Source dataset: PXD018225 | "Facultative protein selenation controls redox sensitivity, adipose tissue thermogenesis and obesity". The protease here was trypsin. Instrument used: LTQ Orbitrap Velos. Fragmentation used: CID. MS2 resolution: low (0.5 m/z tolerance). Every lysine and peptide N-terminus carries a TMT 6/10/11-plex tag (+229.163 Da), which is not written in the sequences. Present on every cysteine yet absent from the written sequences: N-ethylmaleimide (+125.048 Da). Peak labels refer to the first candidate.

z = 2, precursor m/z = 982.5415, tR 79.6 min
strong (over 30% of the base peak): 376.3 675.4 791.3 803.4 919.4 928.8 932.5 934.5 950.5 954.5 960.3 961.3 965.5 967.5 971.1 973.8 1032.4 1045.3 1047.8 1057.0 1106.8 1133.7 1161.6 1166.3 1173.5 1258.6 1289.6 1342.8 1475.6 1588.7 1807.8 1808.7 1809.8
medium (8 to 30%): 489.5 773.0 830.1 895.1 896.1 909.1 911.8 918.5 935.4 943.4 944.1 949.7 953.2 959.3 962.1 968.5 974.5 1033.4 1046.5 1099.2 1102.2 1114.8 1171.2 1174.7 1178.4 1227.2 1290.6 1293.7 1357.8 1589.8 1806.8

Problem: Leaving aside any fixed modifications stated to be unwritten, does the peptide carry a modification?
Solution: The answer is no.

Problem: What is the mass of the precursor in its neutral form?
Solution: A neutral mass of 1963.068 Da follows from (m/z − 1.00728) × 2.

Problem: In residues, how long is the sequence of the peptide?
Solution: 12 amino acid residues.

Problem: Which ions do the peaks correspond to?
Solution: 376.3 y1 +K; 489.5 y2 +I; 675.4 y3 +W; 803.4 y4 +Q; 932.5 y5 +E; 1045.3 y6 +L; 1173.5 y7 +Q; 791.3 b5; 919.4 b6 +Q; 1032.4 b7 +L; 1161.6 b8 +E; 1289.6 b9 +Q; 1475.6 b10 +W; 1588.7 b11 +I; 973.8 precursor-H2O++; 1033.4 b7 M+1; 1046.5 y6 M+1; 1290.6 b9 M+1; 1589.8 b11 M+1

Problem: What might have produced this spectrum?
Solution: TNSMQQLEQWIK
Estimated probability: 0.99

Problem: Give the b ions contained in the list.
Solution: b5, b6, b7, b8, b9, b10 and b11.

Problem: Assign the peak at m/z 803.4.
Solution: mz=803.4; ion=y4; description=the last 4 residues (QWIK), charge 1+